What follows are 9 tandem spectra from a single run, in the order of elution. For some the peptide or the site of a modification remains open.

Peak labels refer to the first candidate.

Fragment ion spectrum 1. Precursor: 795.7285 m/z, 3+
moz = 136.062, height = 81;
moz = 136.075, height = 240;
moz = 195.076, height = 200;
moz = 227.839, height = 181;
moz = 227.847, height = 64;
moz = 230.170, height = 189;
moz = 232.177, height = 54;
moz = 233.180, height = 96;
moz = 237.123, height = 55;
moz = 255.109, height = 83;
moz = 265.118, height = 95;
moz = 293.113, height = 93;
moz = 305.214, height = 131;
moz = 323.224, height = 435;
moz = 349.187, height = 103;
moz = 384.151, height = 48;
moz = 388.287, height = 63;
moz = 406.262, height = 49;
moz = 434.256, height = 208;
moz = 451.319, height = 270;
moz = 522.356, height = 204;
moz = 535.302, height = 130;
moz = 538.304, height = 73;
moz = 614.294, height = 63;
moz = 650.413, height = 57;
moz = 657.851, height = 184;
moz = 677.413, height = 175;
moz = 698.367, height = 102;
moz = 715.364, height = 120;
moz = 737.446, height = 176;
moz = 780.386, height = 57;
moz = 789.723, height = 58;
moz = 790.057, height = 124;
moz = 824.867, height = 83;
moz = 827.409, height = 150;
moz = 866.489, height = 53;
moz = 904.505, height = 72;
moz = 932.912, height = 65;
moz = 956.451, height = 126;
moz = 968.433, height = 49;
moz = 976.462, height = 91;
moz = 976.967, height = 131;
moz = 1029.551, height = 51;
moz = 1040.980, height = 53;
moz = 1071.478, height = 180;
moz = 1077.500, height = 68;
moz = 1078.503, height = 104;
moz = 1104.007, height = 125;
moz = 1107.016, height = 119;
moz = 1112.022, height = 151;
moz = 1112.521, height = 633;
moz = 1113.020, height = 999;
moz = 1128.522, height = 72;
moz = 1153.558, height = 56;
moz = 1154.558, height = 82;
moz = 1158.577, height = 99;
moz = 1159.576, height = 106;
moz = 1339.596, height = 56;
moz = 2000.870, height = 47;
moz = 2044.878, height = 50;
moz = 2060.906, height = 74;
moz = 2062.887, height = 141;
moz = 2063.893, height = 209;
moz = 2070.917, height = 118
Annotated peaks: {"451.319": "y1", "522.356": "y2", "650.413": "y3", "737.446": "y4", "866.489": "y5", "1029.551": "y6", "657.851": "y8^2", "715.364": "y9^2", "976.462": "y13^2", "434.256": "b1", "535.302": "b2", "698.367": "b3", "827.409": "b4", "956.451": "b5", "1071.478": "b6", "614.294": "b7^2", "824.867": "b10^2", "1339.596": "b8-NH3", "406.262": "a1", "789.723": "precursor-H2O^3", "790.057": "precursor-NH3^3", "136.075": "imm Y", "305.214": "tag ion", "976.967": "y13^2 M+1"}
Suggested sequence: [TMTpro]-ETYEEDREYESQAK[TMTpro]
Est. probability: 99%
Lower-ranked matches: none in contention
Modified residues: a TMTpro tag on the N-terminus and a TMTpro tag on K14 | Calculated mass: 2384.1629 Da | Taxon: Homo sapiens

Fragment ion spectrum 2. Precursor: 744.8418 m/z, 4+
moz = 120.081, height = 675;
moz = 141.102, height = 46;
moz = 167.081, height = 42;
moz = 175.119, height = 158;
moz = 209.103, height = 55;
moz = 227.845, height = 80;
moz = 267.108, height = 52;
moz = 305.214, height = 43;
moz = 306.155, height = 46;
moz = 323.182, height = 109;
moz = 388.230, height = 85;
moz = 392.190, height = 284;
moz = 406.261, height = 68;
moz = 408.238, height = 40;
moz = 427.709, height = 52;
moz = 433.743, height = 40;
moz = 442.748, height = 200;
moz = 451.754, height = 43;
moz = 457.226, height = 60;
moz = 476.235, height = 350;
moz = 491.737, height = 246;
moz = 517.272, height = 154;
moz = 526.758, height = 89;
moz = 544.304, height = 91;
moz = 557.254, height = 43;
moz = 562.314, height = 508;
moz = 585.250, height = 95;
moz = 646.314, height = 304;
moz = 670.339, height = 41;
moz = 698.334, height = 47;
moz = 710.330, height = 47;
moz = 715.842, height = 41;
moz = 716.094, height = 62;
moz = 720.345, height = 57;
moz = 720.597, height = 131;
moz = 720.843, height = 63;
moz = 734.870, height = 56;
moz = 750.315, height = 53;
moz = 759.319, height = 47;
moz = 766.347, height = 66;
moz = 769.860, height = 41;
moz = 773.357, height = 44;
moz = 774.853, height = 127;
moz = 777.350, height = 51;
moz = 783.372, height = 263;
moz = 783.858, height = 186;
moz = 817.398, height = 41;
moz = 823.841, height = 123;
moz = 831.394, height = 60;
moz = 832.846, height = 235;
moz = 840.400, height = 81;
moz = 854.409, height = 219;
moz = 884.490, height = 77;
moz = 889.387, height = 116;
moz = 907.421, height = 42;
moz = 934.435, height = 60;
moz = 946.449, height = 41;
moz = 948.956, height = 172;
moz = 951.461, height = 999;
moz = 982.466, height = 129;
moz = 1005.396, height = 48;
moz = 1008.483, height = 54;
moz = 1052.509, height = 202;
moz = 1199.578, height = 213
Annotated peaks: {"175.119": "y1", "388.230": "y3", "517.272": "y4", "646.314": "y5", "783.372": "y6", "392.190": "y6^2", "854.409": "y7", "427.709": "y7^2", "951.461": "y8", "476.235": "y8^2", "1052.509": "y9", "526.758": "y9^2", "1199.578": "y10", "948.956": "y17^2", "406.261": "b1", "457.226": "b5^2", "832.846": "b12^2", "889.387": "b13^2", "766.347": "y6-NH3", "934.435": "y8-NH3", "562.314": "b3-H3PO4", "408.238": "b5-H3PO4^2", "982.466": "b6-H3PO4", "491.737": "b6-H3PO4^2", "759.319": "b11-H2O^2", "783.858": "b12-H3PO4^2", "823.841": "b12-H2O^2", "840.400": "b13-H3PO4^2", "720.345": "precursor-H3PO4^4", "209.103": "int AH", "267.108": "int HE", "306.155": "int PAH", "585.250": "int PPSSSE", "120.081": "imm F", "305.214": "tag ion", "720.597": "precursor-H3PO4^4 M+1", "720.843": "precursor-H3PO4^4 M+2"}
Suggested sequence: [TMTpro]-TSS[Phospho]PRS[Phospho]PPSSSEIFTPAHEENVR
Est. probability: 75%
Lower-ranked matches: [TMTpro]-TS[Phospho]SPRS[Phospho]PPSSSEIFTPAHEENVR 20%
The doubt is over which residue is modified.
Taxon: Homo sapiens

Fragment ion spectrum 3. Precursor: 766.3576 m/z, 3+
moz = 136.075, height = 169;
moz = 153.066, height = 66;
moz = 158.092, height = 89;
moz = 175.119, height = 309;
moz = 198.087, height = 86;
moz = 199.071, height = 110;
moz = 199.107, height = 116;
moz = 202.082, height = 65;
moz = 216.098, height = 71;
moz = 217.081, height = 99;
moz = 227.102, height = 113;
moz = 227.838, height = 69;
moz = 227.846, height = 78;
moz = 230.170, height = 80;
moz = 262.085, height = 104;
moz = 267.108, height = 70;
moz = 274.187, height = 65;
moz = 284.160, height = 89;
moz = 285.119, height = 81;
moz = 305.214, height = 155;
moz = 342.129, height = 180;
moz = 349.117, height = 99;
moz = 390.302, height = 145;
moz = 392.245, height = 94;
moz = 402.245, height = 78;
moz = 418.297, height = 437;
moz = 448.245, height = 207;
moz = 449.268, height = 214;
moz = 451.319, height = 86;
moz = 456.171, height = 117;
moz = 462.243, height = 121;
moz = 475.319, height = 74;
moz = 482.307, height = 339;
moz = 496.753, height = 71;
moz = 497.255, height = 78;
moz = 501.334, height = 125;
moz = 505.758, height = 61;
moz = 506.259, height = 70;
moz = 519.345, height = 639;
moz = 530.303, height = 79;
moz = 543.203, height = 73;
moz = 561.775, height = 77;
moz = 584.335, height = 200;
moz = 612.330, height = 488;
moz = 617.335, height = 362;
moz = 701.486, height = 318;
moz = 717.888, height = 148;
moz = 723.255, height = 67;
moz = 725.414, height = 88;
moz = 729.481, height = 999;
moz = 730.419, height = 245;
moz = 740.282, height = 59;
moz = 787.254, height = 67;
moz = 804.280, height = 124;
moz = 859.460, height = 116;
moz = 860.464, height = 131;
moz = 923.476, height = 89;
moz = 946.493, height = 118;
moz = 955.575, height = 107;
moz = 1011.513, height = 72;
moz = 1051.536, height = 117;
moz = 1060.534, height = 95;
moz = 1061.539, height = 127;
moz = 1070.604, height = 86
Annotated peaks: {"175.119": "y1", "274.187": "y2", "402.245": "y3", "530.303": "y4", "617.335": "y5", "730.419": "y6", "859.460": "y7", "946.493": "y8", "1060.534": "y9", "392.245": "b1", "449.268": "b2", "612.330": "b3", "725.414": "b4", "158.092": "y1-NH3", "923.476": "b6-H3PO4", "584.335": "a3", "136.075": "imm Y", "305.214": "tag ion"}
Suggested sequence: [TMTpro]-SGYIS[Phospho]ESENSEISQQVR
Est. probability: 95%
Lower-ranked matches: none in contention
Modified residues: a TMTpro tag on the N-terminus and phosphorylation on S5 | Calculated mass: 2296.0545 Da | Taxon: Homo sapiens

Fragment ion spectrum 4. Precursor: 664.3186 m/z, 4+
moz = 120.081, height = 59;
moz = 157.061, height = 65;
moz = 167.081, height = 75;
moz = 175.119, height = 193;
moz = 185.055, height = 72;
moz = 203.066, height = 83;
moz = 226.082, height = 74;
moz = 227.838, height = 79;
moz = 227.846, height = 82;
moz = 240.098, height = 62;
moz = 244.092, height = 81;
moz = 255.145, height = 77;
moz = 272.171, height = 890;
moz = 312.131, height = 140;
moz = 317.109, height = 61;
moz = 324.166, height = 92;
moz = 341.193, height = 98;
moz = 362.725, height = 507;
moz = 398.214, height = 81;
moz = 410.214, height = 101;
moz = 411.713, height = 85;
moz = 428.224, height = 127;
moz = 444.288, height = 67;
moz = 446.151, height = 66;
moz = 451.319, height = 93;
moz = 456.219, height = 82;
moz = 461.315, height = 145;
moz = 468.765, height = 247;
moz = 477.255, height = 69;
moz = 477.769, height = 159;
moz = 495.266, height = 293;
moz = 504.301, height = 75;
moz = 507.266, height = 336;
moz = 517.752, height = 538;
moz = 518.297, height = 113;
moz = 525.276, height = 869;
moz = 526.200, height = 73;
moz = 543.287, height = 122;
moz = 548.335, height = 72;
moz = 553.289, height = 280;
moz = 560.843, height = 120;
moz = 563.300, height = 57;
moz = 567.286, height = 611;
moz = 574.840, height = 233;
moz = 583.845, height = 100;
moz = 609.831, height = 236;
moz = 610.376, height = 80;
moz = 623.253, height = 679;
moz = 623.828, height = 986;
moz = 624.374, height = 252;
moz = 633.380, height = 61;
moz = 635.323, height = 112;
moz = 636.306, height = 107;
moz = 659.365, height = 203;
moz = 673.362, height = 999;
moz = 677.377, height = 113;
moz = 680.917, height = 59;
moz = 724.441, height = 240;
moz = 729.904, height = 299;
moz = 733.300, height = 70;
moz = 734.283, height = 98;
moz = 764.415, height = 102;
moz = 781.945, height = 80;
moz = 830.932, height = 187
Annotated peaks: {"175.119": "y1", "272.171": "y2", "526.200": "y4", "623.253": "y5", "312.131": "y5^2", "461.315": "b1", "411.713": "b4^2", "517.752": "b6^2", "567.286": "b7^2", "623.828": "b8^2", "673.362": "b9^2", "729.904": "b10^2", "830.932": "b12^2", "255.145": "y2-NH3", "341.193": "y3-H3PO4", "428.224": "y4-H3PO4", "525.276": "y5-H3PO4", "733.300": "y6-H2O", "734.283": "y6-NH3", "724.441": "b4-H3PO4", "362.725": "b4-H3PO4^2", "468.765": "b6-H3PO4^2", "518.297": "b7-H3PO4^2", "574.840": "b8-H3PO4^2", "624.374": "b9-H3PO4^2", "680.917": "b10-H3PO4^2", "764.415": "b11-H2O^2", "781.945": "b12-H3PO4^2", "185.055": "int SD-H2O", "203.066": "int SD", "226.082": "int NE-H2O", "244.092": "int NE", "317.109": "int SDN", "446.151": "int SDNE"}
Suggested sequence: [TMTpro]-RPPS[Phospho]PDVIVLSDNEQPSS[Phospho]PR
Est. probability: 98%
Lower-ranked matches: none in contention
Modified residues: a TMTpro tag on the N-terminus, phosphorylation on S4 and phosphorylation on S18 | Calculated mass: 2653.2475 Da | Taxon: Homo sapiens

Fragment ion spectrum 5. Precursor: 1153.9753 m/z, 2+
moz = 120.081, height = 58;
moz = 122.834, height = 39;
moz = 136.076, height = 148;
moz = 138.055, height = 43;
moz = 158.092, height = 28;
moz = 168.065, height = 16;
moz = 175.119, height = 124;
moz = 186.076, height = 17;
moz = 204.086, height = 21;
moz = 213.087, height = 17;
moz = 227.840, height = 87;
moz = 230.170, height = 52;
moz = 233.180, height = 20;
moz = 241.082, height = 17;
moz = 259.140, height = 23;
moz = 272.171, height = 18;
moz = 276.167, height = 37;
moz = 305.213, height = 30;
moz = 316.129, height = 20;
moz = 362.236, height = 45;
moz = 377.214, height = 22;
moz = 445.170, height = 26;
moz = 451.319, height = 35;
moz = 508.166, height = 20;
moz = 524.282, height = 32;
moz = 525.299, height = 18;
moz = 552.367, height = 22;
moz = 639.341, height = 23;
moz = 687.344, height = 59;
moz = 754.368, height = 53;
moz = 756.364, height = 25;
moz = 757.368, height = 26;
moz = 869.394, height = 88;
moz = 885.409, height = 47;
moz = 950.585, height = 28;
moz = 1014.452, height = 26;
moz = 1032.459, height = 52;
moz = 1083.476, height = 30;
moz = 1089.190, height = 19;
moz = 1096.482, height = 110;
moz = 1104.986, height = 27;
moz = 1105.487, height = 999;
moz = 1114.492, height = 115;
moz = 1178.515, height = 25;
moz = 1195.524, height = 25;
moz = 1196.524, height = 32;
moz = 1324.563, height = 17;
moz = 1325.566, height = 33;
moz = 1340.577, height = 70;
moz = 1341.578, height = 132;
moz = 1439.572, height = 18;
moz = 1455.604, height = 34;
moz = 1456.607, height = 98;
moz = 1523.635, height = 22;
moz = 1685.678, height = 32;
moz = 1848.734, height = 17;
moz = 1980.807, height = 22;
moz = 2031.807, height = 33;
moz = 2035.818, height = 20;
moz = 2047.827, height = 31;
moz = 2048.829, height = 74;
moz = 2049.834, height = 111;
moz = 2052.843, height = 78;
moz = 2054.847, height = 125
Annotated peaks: {"175.119": "y1", "276.167": "y2", "377.214": "y3", "524.282": "y4", "687.344": "y5", "362.236": "b1", "525.299": "b2", "639.341": "b3", "754.368": "b4", "869.394": "b5", "1032.459": "b6", "1195.524": "b7", "1324.563": "b8", "158.092": "y1-NH3", "259.140": "y2-NH3", "756.364": "y6-H3PO4", "885.409": "y7-H3PO4", "1340.577": "y10-H3PO4", "1455.604": "y11-H3PO4", "1014.452": "b6-H2O", "1685.678": "b11-H3PO4", "1104.986": "precursor-H3PO4^2", "508.166": "int YNDD", "120.081": "imm F", "136.076": "imm Y", "305.213": "tag ion", "1196.524": "b7 M+1"}
Suggested sequence: [TMTpro]-GYNDDYYEES[Phospho]YFTTR
Est. probability: 99%
Lower-ranked matches: none in contention
Modified residues: a TMTpro tag on the N-terminus and phosphorylation on S10 | Calculated mass: 2305.9377 Da | Taxon: Homo sapiens

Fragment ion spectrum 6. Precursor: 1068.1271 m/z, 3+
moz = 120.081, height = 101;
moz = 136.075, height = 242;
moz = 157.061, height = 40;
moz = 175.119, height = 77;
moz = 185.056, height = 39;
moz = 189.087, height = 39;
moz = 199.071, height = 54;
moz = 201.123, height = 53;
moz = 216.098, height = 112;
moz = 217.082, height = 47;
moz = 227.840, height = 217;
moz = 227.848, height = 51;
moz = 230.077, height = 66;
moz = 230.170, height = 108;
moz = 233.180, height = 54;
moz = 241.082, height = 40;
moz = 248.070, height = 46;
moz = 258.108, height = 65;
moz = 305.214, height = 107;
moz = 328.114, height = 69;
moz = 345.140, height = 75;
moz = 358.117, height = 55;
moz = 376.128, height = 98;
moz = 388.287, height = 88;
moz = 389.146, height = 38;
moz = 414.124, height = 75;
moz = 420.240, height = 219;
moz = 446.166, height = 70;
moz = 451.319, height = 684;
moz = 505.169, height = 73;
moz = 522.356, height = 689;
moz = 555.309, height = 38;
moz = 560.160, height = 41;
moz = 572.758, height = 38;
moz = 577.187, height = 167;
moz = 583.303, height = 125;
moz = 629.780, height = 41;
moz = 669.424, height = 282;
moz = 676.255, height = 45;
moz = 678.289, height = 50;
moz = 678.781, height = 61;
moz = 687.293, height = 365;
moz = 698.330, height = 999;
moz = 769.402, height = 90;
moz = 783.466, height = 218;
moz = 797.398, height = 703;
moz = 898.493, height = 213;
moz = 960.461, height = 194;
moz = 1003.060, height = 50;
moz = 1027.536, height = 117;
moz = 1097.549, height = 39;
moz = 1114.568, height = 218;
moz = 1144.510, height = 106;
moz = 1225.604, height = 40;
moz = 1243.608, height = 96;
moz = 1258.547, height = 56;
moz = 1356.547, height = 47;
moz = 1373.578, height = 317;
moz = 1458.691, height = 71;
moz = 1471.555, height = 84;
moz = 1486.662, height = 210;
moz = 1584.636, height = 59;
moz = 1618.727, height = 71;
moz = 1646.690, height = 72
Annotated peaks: {"451.319": "y1", "522.356": "y2", "669.424": "y3", "783.466": "y4", "898.493": "y5", "1027.536": "y6", "1114.568": "y7", "1243.608": "y8", "1458.691": "y10", "1618.727": "y11", "420.240": "b1", "583.303": "b2", "698.330": "b3", "797.398": "b4", "960.461": "b5", "1471.555": "b9", "1584.636": "b10", "1097.549": "y7-NH3", "1225.604": "y8-H2O", "1144.510": "b7-H3PO4", "1258.547": "b8-H3PO4", "1373.578": "b9-H3PO4", "1486.662": "b10-H3PO4", "1646.690": "b11-H3PO4", "555.309": "a2", "769.402": "a4", "189.087": "int ES-CO", "199.071": "int ES-H2O", "216.098": "int SQ", "217.082": "int ES", "230.077": "int DN", "248.070": "int C[Carbamidomethyl]S", "258.108": "int QE", "345.140": "int SQE", "358.117": "int C[Carbamidomethyl]SQ-H2O", "376.128": "int C[Carbamidomethyl]SQ", "389.146": "int DIC[Carbamidomethyl]", "505.169": "int C[Carbamidomethyl]SQE", "120.081": "imm F", "136.075": "imm Y", "305.214": "tag ion"}
Suggested sequence: [TMTpro]-DYDVYS[Phospho]DNDIC[Carbamidomethyl]SQESEDNFAK[TMTpro]
Est. probability: 99%
Lower-ranked matches: none in contention
Modified residues: a TMTpro tag on the N-terminus, phosphorylation on S6, carbamidomethylation on C11 and a TMTpro tag on K21 | Calculated mass: 3201.3619 Da | Taxon: Homo sapiens

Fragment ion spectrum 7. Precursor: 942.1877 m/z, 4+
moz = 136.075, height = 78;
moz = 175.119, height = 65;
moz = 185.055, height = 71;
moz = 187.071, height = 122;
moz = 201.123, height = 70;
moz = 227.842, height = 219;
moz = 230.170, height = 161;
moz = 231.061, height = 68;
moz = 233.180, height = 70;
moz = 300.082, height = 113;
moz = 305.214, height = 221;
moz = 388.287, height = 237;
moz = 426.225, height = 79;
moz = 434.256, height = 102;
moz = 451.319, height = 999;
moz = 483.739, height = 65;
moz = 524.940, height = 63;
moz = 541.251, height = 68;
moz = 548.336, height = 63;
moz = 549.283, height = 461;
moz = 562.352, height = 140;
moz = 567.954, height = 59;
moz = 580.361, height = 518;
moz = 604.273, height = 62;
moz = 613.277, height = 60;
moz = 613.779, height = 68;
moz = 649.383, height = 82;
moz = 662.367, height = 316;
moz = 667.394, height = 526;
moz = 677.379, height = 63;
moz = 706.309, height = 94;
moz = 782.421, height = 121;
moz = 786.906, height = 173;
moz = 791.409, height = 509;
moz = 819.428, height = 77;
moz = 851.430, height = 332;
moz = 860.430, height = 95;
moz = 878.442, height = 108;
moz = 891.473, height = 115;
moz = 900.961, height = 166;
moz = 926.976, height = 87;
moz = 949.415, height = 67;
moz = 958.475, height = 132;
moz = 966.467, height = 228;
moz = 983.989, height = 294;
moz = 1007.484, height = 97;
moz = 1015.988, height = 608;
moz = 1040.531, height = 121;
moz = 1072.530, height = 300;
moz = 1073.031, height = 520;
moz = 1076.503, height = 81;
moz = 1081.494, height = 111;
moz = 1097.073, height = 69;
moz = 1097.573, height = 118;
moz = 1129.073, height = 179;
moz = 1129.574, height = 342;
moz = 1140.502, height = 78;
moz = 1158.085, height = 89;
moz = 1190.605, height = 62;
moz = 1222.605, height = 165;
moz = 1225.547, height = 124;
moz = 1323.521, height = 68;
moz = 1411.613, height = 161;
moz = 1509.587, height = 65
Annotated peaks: {"451.319": "y1", "580.361": "y2", "667.394": "y3", "782.421": "y4", "949.415": "y5", "1323.521": "y9", "1509.587": "y11", "434.256": "b1", "549.283": "b2", "662.367": "b3", "791.409": "b4", "878.442": "b5", "1140.502": "b7", "786.906": "b8^2", "851.430": "b9^2", "900.961": "b10^2", "958.475": "b11^2", "1015.988": "b12^2", "1072.530": "b13^2", "1129.073": "b14^2", "562.352": "y2-H2O", "649.383": "y3-H2O", "426.225": "y5-H3PO4^2", "966.467": "y6-H3PO4", "483.739": "y6-H3PO4^2", "1081.494": "y7-H3PO4", "541.251": "y7-H3PO4^2", "1225.547": "y9-H3PO4", "613.277": "y9-H3PO4^2", "1411.613": "y11-H3PO4", "706.309": "y11-H3PO4^2", "860.430": "b5-H2O", "1076.503": "b7-CH4SO", "187.071": "int GE", "231.061": "int DD", "548.336": "int DK[TMTpro]", "677.379": "int DK[TMTpro]E", "305.214": "tag ion", "613.779": "y9-H3PO4^2 M+1", "1073.031": "b13^2 M+1", "1129.574": "b14^2 M+1"}
Suggested sequence: [TMTpro]-EDLESM[Oxidation]DK[TMTpro]EVDDILGEGSDDS[Phospho]DSEK[TMTpro]
Est. probability: 99%
Lower-ranked matches: none in contention
Modified residues: a TMTpro tag on the N-terminus, oxidation on M6, a TMTpro tag on K8, phosphorylation on S21 and a TMTpro tag on K25 | Calculated mass: 3764.7169 Da | Taxon: Homo sapiens

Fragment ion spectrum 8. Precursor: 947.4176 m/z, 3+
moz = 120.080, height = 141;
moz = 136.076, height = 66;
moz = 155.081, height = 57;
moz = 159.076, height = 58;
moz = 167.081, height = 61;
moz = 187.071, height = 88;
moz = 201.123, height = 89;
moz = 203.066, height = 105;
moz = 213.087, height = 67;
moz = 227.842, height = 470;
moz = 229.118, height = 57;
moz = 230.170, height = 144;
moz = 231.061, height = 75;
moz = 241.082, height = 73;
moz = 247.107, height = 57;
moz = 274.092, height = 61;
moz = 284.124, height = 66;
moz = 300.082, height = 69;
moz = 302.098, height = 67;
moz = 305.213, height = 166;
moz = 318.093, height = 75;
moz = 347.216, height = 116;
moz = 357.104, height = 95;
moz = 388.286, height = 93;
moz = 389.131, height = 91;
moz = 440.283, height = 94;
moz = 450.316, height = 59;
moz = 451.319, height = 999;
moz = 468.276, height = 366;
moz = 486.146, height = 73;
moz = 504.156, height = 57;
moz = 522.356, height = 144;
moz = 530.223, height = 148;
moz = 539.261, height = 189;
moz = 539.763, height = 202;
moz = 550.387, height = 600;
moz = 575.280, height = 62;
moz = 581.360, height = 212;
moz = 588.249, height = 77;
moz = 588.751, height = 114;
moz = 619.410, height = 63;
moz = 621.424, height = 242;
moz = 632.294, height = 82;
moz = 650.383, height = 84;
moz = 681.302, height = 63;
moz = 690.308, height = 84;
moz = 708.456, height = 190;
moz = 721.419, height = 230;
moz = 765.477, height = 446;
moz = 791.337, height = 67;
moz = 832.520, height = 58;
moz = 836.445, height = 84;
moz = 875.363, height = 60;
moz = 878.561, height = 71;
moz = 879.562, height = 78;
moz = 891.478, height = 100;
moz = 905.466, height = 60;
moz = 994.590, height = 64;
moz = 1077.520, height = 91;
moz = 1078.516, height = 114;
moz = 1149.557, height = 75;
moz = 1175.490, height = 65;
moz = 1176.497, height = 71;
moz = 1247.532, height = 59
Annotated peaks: {"451.319": "y1", "550.387": "y2", "621.424": "y3", "708.456": "y4", "765.477": "y5", "878.561": "y6", "468.276": "b1", "581.360": "b2", "650.383": "b3-H3PO4", "721.419": "b4-H3PO4", "836.445": "b5-H3PO4", "1175.490": "b8-H3PO4", "440.283": "a1", "159.076": "int SA", "187.071": "int AD", "201.123": "int DL-CO", "203.066": "int DS", "229.118": "int DL", "231.061": "int DD", "300.082": "int DDS-H2O", "302.098": "int DAD", "318.093": "int DDS", "389.131": "int ADDS", "136.076": "imm Y", "305.213": "tag ion", "879.562": "y6 M+1", "1176.497": "b8-H3PO4 M+1"}
Suggested sequence: [TMTpro]-YLS[Phospho]ADS[Phospho]GDADDSDADLGSAVK[TMTpro]
Est. probability: 98%
Lower-ranked matches: none in contention
Modified residues: a TMTpro tag on the N-terminus, phosphorylation on S3, phosphorylation on S6 and a TMTpro tag on K21 | Calculated mass: 2839.2335 Da | Taxon: Homo sapiens

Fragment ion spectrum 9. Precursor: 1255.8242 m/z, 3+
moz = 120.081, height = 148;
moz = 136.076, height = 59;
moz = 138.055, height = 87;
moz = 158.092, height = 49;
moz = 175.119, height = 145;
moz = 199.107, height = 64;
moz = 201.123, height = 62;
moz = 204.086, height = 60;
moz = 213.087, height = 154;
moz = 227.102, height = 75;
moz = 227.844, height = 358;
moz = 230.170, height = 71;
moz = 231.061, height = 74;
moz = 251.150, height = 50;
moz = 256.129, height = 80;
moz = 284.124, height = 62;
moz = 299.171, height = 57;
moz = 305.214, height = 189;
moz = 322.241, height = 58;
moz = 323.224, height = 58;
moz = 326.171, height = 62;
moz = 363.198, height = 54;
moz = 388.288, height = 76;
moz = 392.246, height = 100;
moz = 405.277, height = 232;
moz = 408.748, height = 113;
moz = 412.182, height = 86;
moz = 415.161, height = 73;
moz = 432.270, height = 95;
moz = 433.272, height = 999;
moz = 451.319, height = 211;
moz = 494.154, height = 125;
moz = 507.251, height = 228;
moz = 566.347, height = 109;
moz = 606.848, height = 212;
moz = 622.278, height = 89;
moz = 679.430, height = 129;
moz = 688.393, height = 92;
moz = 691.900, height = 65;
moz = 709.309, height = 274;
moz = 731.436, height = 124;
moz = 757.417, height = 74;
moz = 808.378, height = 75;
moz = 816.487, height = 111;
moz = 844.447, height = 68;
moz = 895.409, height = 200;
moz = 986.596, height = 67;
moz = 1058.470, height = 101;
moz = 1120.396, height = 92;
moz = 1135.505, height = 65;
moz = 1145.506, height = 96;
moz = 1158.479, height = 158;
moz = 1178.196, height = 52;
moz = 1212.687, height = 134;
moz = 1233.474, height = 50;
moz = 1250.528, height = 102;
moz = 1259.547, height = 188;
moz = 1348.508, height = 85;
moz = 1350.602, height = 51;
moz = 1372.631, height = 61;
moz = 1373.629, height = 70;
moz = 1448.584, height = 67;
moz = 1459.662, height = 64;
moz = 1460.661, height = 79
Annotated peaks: {"175.119": "y1", "363.198": "y3", "507.251": "y5", "622.278": "y6", "709.309": "y7", "808.378": "y8", "895.409": "y9", "1058.470": "y10", "1145.506": "y11", "1259.547": "y12", "1372.631": "y13", "1459.662": "y14", "392.246": "b1", "1120.396": "b7", "1233.474": "b8", "1348.508": "b9", "158.092": "y1-NH3", "1135.505": "b8-H3PO4", "1250.528": "b9-H3PO4", "120.081": "imm F", "136.076": "imm Y", "305.214": "tag ion", "1373.629": "y13 M+1", "1460.661": "y14 M+1"}
Suggested sequence: [TMTpro]-SS[Phospho]SEDDDLDVES[Phospho]DFDDASINSYSVSDGSTSR
Est. probability: 50%
Lower-ranked matches: [TMTpro]-SSS[Phospho]EDDDLDVES[Phospho]DFDDASINSYSVSDGSTSR 40%
The doubt is over which residue is modified.
Taxon: Homo sapiens

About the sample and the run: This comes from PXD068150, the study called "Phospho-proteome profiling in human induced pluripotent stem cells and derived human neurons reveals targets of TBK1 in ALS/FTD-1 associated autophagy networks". Taxon: Homo sapiens. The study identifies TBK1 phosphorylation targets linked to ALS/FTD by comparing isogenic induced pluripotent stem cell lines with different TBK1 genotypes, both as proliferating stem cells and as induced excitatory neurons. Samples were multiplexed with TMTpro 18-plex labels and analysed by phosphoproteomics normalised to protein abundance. The protease used was trypsin. How were the ions fragmented? By HCD.